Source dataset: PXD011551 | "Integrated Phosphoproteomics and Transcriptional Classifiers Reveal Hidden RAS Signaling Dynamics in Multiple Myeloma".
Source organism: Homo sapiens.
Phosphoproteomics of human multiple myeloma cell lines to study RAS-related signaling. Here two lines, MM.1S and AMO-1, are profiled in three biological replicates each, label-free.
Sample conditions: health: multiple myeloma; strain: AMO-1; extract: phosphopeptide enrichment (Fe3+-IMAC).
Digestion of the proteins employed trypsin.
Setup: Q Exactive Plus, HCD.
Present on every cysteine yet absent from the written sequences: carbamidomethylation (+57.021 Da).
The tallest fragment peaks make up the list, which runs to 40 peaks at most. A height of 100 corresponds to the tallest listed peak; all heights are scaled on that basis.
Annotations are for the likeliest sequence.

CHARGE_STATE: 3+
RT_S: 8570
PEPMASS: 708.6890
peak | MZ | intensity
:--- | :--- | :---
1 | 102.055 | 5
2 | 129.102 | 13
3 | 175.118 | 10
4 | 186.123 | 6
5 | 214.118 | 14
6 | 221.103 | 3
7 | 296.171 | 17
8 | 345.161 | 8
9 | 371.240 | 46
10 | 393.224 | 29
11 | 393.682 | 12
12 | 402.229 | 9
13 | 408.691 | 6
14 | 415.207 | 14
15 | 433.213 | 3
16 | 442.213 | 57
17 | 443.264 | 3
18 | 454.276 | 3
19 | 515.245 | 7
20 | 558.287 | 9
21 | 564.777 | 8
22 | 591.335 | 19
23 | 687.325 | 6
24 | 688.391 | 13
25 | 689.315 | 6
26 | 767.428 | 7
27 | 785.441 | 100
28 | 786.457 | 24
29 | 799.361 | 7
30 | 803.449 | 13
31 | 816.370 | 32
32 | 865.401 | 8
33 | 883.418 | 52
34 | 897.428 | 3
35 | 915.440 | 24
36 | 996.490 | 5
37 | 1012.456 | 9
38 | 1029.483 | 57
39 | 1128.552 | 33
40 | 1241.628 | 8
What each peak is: {"175.118": "y1", "371.240": "y3", "186.123": "y3²⁺", "689.315": "y5", "345.161": "y5²⁺", "393.682": "y6²⁺", "883.418": "y7", "442.213": "y7²⁺", "996.490": "y8", "443.264": "b4", "558.287": "b5", "687.325": "b6", "816.370": "b7", "408.691": "b7²⁺", "915.440": "b8", "1029.483": "b9", "515.245": "b9²⁺", "1128.552": "b10", "564.777": "b10²⁺", "1241.628": "b11", "454.276": "y4-H3PO4", "591.335": "y5-H3PO4", "296.171": "y5-H3PO4²⁺", "688.391": "y6-H3PO4", "785.441": "y7-H3PO4", "865.401": "y7-H2O", "393.224": "y7-H3PO4²⁺", "897.428": "b8-H2O", "1012.456": "b9-NH3", "214.118": "int VN", "102.055": "imm(E)"}
Likeliest peptide: KSNLDEEVNVIPPHT(+79.97)PVR
Probability correct: 99%
Competing matches: none in contention
Theoretical neutral mass: 2123.0412 Da; Error: +1.9 ppm; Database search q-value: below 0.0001; Neutral mass: 2123.045 Da; Residues the ladder does not order: K1-L4, H14-T15, P16-V17